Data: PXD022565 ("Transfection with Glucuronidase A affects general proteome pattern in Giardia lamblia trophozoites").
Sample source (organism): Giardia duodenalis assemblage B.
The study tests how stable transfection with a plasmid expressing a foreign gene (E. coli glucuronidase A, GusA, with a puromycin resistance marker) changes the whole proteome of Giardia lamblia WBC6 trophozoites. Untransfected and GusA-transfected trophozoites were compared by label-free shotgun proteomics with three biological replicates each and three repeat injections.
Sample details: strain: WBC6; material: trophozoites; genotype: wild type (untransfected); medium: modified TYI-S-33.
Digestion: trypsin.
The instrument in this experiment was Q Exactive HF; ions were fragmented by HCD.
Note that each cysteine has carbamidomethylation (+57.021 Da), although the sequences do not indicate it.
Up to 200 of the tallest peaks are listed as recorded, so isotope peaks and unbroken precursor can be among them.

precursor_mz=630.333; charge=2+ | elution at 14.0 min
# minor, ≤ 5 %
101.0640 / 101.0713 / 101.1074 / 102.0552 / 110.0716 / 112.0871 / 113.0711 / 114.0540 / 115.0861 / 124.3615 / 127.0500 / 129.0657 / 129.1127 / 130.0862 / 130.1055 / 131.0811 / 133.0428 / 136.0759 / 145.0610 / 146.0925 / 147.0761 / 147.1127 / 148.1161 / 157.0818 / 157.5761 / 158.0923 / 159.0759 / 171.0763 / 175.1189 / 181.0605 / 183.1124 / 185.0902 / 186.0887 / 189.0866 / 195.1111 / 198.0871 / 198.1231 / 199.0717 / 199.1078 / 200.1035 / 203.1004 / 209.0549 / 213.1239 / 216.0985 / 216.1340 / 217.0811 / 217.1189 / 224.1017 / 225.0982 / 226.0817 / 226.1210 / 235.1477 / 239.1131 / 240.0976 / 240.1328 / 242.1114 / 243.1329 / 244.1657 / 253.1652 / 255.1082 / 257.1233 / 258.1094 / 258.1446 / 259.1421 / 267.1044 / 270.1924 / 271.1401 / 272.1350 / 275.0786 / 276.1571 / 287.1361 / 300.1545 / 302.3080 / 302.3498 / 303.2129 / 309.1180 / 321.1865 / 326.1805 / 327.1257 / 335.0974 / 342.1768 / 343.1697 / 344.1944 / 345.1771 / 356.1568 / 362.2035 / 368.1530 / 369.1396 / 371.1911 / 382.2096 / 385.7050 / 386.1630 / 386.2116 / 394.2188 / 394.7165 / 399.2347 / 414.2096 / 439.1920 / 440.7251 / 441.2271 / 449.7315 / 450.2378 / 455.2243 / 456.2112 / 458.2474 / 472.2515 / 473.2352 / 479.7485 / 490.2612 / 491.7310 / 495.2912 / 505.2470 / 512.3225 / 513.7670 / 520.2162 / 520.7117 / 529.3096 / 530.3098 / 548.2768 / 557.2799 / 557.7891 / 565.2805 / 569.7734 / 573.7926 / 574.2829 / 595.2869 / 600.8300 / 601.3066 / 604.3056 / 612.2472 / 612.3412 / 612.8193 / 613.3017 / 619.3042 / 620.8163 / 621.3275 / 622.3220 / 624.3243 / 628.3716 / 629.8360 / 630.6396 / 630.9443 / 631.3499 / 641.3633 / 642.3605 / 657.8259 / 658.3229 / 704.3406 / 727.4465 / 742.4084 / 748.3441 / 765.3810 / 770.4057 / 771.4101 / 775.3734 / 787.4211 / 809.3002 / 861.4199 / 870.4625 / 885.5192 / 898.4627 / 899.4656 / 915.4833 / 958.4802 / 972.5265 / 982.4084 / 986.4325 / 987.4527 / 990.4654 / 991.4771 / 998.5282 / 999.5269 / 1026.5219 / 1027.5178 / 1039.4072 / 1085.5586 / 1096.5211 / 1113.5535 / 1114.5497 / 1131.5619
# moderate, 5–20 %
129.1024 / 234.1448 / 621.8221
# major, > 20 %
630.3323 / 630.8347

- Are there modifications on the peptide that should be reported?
  None to report.

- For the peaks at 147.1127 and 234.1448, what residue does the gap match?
  The gap is 87.0321, which matches serine (S), residue mass 87.0320.

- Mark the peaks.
  101.0713 -> imm Q | 101.1074 -> imm K | 102.0552 -> imm E | 112.0871 -> imm R-NH3 | 129.1024 -> y1-H2O | 129.1127 -> imm R | 130.0862 -> y1-NH3 | 130.1055 -> y1-H2O M+1 | 147.1127 -> y1 | 148.1161 -> y1 M+1 | 198.0871 -> internal QS-H2O | 216.0985 -> internal QS | 216.1340 -> y2-H2O | 217.1189 -> y2-NH3 | 234.1448 -> y2 | 235.1477 -> y2 M+1 | 240.0976 -> internal EQ-H2O | 243.1329 -> internal EL | 253.1652 -> b2-NH3 | 257.1233 -> internal QQ | 258.1094 -> internal EQ | 270.1924 -> b2 | 321.1865 -> b5++ | 344.1944 -> y3-H2O | 345.1771 -> y3-NH3 | 362.2035 -> y3 | 382.2096 -> b3-NH3 | 385.7050 -> b6++ | 399.2347 -> b3 | 440.7251 -> b7-H2O++ | 441.2271 -> b7-H2O++ M+1 | 449.7315 -> b7++ | 472.2515 -> y4-H2O | 473.2352 -> y4-NH3 | 490.2612 -> y4 | 495.2912 -> b4-NH3 | 505.2470 -> b8-NH3++ | 512.3225 -> b4 | 513.7670 -> b8++ | 548.2768 -> b9-H2O++ | 557.2799 -> b9++ | 565.2805 -> y9-NH3++ | 573.7926 -> y9++ | 619.3042 -> y5 | 621.3275 -> p-H2O++ | 621.8221 -> p-NH3++ | 622.3220 -> p-NH3++ M+1 | 630.3323 -> p++ | 630.8347 -> p++ M+1 | 641.3633 -> b5 | 742.4084 -> a6 | 748.3441 -> y6 | 770.4057 -> b6 | 771.4101 -> b6 M+1 | 870.4625 -> a7 | 898.4627 -> b7 | 899.4656 -> b7 M+1 | 990.4654 -> y8 | 991.4771 -> y8 M+1 | 998.5282 -> a8 | 999.5269 -> a8 M+1 | 1026.5219 -> b8 | 1027.5178 -> b8 M+1 | 1085.5586 -> a9 | 1096.5211 -> b9-NH3 | 1113.5535 -> b9 | 1114.5497 -> b9 M+1

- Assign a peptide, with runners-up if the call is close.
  {"IRELEEQQSK": 0.99}

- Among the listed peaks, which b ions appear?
  b2, b3, b4, b5, b6, b7, b8 and b9.

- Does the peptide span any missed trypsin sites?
  Missed cleavages: 1; C-terminal to R2.

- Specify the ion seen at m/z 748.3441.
  Peak at m/z 748.3441, assigned y6: the last 6 residues (EEQQSK), charge 1+.